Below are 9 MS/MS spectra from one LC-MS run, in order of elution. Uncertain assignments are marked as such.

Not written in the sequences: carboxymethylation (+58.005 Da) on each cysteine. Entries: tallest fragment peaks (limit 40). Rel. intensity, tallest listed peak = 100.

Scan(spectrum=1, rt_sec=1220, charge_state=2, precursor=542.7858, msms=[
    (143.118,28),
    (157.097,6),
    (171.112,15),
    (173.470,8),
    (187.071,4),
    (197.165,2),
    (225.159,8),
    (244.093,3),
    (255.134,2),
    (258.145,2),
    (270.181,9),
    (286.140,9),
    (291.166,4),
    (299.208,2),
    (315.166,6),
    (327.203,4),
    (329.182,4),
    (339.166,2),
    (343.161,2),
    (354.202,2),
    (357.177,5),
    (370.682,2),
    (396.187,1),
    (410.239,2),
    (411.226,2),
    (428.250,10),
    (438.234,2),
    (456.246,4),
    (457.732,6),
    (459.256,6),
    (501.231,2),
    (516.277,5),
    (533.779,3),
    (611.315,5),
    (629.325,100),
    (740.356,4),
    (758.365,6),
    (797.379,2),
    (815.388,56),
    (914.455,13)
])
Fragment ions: no assignments
Proposed peptides: unassigned

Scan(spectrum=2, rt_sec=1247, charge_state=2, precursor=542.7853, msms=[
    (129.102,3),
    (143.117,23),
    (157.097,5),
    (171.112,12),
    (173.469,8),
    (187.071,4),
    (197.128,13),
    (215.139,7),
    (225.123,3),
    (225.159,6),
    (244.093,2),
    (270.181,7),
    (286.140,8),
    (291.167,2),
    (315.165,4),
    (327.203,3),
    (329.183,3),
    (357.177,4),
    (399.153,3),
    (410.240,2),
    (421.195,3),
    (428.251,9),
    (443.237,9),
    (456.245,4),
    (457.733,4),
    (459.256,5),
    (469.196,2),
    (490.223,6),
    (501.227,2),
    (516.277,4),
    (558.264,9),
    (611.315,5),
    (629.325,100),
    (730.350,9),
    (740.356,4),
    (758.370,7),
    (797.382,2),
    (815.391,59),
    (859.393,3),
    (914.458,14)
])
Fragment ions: no assignments
Proposed peptides: unassigned

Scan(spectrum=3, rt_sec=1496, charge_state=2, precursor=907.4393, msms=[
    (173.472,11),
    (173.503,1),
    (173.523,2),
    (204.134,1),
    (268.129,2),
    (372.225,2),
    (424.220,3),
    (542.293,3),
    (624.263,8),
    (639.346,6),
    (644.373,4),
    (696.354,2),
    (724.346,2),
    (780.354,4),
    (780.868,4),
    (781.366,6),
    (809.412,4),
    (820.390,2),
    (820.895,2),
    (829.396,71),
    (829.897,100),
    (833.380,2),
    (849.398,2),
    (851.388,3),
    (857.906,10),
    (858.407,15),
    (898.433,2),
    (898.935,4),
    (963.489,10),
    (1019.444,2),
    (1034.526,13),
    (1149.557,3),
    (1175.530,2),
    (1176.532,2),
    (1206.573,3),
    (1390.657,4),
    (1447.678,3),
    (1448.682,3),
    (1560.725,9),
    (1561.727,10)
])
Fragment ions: no assignments
Proposed peptides: none found

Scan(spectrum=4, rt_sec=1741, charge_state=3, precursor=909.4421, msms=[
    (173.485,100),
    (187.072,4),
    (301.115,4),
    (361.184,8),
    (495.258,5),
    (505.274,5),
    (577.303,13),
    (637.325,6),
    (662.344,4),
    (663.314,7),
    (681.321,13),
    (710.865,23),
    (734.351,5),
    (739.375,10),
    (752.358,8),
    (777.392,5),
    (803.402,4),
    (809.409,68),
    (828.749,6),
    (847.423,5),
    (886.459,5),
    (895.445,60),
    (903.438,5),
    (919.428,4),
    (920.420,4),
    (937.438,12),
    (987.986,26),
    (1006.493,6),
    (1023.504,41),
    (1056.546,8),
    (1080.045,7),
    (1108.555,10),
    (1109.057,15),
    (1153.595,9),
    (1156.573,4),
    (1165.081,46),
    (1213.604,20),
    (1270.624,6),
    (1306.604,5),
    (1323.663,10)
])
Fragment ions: no assignments
Proposed peptides: unidentified

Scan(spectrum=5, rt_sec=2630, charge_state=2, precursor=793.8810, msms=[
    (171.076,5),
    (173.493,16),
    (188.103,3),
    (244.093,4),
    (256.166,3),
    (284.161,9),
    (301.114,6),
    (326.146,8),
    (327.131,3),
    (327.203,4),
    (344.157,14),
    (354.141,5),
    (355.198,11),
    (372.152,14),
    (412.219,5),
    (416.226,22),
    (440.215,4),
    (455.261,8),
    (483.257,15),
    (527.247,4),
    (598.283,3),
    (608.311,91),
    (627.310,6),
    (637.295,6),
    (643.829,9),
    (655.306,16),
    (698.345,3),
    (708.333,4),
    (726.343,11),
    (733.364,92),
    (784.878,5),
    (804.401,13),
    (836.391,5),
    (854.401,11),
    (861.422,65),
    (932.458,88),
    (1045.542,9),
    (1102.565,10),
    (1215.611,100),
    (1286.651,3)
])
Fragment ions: no assignments
Proposed peptides: not identified

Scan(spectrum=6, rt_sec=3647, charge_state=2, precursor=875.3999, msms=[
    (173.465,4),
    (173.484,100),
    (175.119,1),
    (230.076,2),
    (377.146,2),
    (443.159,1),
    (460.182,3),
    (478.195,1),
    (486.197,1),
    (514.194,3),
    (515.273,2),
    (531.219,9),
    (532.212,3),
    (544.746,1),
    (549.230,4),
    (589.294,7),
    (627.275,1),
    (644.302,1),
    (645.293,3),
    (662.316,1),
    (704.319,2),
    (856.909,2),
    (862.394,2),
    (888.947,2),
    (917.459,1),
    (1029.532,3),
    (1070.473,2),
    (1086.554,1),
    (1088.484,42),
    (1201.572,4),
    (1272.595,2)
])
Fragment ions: no assignments
Proposed peptides: none found

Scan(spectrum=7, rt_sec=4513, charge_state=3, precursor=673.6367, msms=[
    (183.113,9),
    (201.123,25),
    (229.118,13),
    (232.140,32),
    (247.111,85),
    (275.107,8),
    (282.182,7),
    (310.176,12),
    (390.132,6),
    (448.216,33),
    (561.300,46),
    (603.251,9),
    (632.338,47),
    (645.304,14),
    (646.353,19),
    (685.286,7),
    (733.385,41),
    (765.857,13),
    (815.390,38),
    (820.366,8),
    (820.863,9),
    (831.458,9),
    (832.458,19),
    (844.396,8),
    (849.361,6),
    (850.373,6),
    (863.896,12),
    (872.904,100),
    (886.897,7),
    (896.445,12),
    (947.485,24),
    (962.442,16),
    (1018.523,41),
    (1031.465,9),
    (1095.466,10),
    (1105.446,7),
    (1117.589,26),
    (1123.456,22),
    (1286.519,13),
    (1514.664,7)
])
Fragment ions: no assignments
Proposed peptides: no reliable match

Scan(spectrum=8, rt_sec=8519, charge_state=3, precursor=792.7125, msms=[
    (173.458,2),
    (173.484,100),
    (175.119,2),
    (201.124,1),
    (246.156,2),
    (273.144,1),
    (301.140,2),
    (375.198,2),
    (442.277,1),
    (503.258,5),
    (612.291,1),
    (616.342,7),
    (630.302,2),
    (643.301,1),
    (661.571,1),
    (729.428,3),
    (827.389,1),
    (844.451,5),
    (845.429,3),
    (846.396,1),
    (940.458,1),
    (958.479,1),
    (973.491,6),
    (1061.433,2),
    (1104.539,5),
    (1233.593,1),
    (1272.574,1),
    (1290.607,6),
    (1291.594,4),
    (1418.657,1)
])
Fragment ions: no assignments
Proposed peptides: no peptide assigned

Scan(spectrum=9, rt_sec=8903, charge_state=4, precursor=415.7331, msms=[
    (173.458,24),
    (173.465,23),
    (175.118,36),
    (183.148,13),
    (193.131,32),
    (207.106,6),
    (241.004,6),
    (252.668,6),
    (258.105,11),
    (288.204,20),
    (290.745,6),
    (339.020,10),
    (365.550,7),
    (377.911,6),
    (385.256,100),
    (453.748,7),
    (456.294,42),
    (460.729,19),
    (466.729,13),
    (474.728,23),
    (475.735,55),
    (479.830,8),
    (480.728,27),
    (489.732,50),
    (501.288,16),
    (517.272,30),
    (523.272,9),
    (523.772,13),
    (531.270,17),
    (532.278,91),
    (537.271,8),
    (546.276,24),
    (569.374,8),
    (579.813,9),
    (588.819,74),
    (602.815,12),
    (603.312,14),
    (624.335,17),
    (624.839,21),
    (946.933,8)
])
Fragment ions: no assignments
Proposed peptides: no peptide assigned

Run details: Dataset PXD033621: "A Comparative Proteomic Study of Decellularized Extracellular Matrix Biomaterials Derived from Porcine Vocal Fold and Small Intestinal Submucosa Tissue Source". Biological source: Sus scrofa. The sample was digested using trypsin. Instrument | Orbitrap Fusion.